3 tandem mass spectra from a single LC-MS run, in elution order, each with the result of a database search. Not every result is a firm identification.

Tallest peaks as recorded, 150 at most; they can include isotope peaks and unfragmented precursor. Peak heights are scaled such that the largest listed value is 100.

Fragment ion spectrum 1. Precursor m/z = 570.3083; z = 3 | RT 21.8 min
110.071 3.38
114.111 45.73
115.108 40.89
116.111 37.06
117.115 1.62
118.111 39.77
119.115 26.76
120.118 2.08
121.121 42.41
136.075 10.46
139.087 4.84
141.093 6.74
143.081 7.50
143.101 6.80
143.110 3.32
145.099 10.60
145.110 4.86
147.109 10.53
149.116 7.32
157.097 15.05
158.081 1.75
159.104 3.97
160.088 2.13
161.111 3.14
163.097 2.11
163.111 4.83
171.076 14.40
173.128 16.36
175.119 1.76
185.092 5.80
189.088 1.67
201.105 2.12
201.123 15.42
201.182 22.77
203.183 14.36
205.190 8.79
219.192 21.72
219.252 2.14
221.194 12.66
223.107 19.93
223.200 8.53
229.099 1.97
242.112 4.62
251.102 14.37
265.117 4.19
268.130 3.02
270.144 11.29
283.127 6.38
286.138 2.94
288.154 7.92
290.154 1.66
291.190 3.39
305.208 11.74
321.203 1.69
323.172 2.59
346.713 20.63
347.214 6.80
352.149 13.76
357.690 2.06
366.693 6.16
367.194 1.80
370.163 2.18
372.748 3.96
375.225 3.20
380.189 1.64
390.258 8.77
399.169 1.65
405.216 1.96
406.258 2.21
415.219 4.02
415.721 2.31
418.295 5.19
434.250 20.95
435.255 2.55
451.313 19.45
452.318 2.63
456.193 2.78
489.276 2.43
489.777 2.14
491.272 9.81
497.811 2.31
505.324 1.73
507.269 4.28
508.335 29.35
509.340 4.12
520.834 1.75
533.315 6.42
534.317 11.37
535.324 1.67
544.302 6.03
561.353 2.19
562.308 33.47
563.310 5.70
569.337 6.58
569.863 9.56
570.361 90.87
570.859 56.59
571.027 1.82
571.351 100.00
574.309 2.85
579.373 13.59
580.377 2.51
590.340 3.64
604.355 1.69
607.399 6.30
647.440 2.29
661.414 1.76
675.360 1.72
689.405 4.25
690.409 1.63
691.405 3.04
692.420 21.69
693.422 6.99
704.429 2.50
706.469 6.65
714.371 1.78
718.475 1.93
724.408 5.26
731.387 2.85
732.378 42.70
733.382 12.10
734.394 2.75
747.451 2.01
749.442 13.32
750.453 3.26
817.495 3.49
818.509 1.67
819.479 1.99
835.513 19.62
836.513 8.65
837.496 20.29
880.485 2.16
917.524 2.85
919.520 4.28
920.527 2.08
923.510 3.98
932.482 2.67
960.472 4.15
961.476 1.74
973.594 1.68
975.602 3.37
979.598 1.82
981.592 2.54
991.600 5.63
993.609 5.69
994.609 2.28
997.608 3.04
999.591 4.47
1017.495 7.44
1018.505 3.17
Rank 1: [iTRAQ8plex]-EGAP[Oxidation]GPMGP[Oxidation]AGK[iTRAQ8plex] - leaning, 75%
Neutral mass: 1707.903 Da
Peaks accounted for: 114.111 reporter | 115.108 reporter | 116.111 reporter | 117.115 reporter | 118.111 reporter | 119.115 reporter | 120.118 reporter | 121.121 reporter | 242.112 internal-GAP[Oxidation] | 268.130 internal-P[Oxidation]GP | 346.713 y4²⁺ | 347.214 y4²⁺+i | 375.225 y5²⁺ | 399.169 internal-P[Oxidation]GPM | 406.258 a1 | 434.250 b1 | 435.255 b1+i | 451.313 y1 | 452.318 y1+i | 489.276 y7²⁺ | 489.777 y7²⁺+i | 491.272 b2 | 508.335 y2 | 509.340 y2+i | 534.317 a3 | 535.324 a3+i | 544.302 b3-H2O | 562.308 b3 | 563.310 b3+i | 574.309 y9²⁺ | 579.373 y3 | 580.377 y3+i | 675.360 b4 | 692.420 y4 | 693.422 y4+i | 714.371 b5-H2O | 732.378 b5 | 733.382 b5+i | 749.442 y5 | 880.485 y6 | 960.472 b7 | 961.476 b7+i | 1017.495 b8 | 1018.505 b8+i

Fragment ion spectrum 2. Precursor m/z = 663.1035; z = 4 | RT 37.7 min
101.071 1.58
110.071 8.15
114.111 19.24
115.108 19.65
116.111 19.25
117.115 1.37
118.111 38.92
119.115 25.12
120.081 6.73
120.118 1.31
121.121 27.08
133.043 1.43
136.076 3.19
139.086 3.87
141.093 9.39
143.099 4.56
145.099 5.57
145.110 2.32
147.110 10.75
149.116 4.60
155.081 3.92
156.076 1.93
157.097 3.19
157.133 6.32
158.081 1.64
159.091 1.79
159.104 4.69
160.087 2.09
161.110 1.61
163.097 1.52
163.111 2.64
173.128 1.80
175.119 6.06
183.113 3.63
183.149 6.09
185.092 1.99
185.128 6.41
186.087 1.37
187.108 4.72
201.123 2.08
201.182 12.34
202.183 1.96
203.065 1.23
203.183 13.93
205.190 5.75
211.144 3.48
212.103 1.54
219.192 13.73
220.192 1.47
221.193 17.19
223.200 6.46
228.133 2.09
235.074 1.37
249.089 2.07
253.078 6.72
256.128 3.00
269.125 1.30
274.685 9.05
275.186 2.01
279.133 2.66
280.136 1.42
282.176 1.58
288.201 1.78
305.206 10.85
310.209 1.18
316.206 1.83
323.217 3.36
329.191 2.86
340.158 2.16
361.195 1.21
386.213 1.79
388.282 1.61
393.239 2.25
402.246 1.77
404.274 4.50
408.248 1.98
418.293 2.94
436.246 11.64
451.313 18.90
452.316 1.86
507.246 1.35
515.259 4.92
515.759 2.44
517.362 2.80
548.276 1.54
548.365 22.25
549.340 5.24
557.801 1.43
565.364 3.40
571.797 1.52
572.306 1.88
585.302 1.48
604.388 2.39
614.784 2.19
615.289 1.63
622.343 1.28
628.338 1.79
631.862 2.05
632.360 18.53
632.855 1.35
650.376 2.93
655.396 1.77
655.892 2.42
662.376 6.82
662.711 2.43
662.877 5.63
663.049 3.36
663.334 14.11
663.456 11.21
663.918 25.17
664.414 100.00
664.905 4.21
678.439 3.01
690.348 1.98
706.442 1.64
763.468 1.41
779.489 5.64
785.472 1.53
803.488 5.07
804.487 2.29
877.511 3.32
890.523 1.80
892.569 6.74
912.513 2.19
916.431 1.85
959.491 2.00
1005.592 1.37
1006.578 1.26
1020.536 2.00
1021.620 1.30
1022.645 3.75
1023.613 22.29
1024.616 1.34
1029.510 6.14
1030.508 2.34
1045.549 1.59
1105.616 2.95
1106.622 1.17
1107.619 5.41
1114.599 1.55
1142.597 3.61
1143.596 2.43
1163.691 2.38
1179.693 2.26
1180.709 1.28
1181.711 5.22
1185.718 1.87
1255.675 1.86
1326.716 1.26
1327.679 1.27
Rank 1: IADSFRPNQILAGQTM[Oxidation]SPGTPK[iTRAQ8plex] - fairly confident, 90%
Elemental formula: C108[13C]7H189N32[15N]O36S; Calculated mass: 2648.3899 Da; Matched intensity: 33%; Source protein: VCBS repeat-containing protein (C7M84_000902, A0A423TV81); Location: 284-305; Neutral mass: 2648.385 Da
Peaks accounted for: 101.071 imm Q | 114.111 reporter | 115.108 reporter | 116.111 reporter | 117.115 reporter | 118.111 reporter | 119.115 reporter | 120.118 reporter | 121.121 reporter | 157.133 a2 | 185.128 b2 | 256.128 internal-PGT | 274.685 y2²⁺ | 275.186 y2²⁺+i | 316.206 y3-H2O²⁺ | 340.158 internal-PNQ | 393.239 y5-H2O²⁺ | 402.246 y5²⁺ | 451.313 y1 | 452.316 y1+i | 515.259 b9²⁺ | 515.759 b9²⁺+i | 548.365 y2 | 571.797 b10²⁺ | 628.338 b11²⁺ | 690.348 b6 | 706.442 y4 | 785.472 y5-H2O | 803.488 y5 | 804.487 y5+i | 890.523 y6 | 1020.536 y7-NH3 | 1029.510 b9 | 1030.508 b9+i | 1114.599 a10 | 1142.597 b10 | 1143.596 b10+i | 1255.675 b11 | 1326.716 b12

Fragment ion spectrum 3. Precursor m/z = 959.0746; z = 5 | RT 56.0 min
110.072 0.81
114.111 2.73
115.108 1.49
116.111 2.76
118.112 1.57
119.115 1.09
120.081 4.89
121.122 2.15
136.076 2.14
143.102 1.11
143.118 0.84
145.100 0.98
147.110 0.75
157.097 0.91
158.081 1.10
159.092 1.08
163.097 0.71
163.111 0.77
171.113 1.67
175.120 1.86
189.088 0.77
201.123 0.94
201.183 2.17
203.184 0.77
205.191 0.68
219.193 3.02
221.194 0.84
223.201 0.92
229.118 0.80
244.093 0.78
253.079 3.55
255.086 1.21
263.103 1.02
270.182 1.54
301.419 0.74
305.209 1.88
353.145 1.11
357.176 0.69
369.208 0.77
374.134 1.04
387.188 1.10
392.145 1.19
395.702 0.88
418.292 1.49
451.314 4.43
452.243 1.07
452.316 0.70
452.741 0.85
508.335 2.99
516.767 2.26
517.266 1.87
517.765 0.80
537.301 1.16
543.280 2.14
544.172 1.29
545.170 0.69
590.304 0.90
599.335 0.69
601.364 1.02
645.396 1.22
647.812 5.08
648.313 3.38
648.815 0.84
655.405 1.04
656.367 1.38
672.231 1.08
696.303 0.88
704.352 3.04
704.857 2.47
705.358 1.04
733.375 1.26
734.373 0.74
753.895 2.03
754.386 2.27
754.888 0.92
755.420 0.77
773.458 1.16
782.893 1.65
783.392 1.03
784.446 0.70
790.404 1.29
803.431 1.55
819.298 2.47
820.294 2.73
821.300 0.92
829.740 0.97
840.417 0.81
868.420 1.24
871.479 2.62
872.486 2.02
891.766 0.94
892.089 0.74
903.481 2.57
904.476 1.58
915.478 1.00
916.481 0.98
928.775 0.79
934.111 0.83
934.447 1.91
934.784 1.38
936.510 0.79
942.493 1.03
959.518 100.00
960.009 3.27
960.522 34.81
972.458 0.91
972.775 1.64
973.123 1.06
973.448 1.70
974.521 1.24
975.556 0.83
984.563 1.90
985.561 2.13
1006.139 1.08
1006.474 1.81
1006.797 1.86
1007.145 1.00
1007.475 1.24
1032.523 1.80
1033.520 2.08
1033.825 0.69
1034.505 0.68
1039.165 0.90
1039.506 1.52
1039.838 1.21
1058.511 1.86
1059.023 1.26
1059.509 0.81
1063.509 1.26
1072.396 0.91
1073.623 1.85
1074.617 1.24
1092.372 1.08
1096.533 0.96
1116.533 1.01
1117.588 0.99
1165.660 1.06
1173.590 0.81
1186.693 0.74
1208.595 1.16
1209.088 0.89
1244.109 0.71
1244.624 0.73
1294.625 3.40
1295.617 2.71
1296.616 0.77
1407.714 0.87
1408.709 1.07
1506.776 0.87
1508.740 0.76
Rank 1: [iTRAQ8plex]-GNEQGLEFDLVVAVTDGAADAALDGLHEN[Deamidated]TEFNHYGAHGK[iTRAQ8plex] - leaning, 75%; [iTRAQ8plex]-GNEQGLEFDLVVAVTDGAADAALDGLHENTEFN[Deamidated]HYGAHGK[iTRAQ8plex] - doubtful, 10%; [iTRAQ8plex]-GNEQGLEFDLVVAVTDGAADAALDGLHENTEFNHYGAHGK[iTRAQ8plex] at M+1 - doubtful, 10%
Neutral mass: 4790.337 Da
Peaks accounted for under the best match: 110.072 imm H | 114.111 reporter | 115.108 reporter | 116.111 reporter | 118.112 reporter | 119.115 reporter | 121.122 reporter | 136.076 imm Y | 244.093 internal-DGA | 270.182 internal-VVA | 357.176 internal-ALDG | 374.134 internal-EFD-H2O | 387.188 internal-AVTD | 392.145 internal-EFD | 451.314 y1 | 452.316 y1+i | 508.335 y2 | 537.301 y7²⁺ | 645.396 y3 | 733.375 b4 | 734.373 b4+i | 773.458 y5 | 782.893 y11²⁺ | 783.392 y11²⁺+i | 790.404 b5 | 840.417 y12²⁺ | 903.481 b6 | 904.476 b6+i | 934.111 y24³⁺ | 934.447 y24³⁺+i | 934.784 y24³⁺+2i | 936.510 y6 | 972.458 y25³⁺ | 1006.139 y26³⁺ | 1006.474 y26³⁺+i | 1032.523 b7 | 1033.520 b7+i | 1039.165 y27³⁺ | 1039.506 y27³⁺+i | 1039.838 y27³⁺+2i | 1058.511 y16²⁺ | 1294.625 b9 | 1295.617 b9+i | 1296.616 b9+2i | 1407.714 b10 | 1408.709 b10+i | 1506.776 b11

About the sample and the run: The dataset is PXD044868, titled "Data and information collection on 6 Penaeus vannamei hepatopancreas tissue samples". The sample material stems from Penaeus vannamei. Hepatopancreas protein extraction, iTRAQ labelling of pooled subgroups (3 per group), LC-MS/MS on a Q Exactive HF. Sample conditions: material: hepatopancreas; treatment: white spot syndrome virus infection; time: 12 h post infection. Peptides were produced with trypsin as the protease. The spectra were recorded on Q Exactive HF.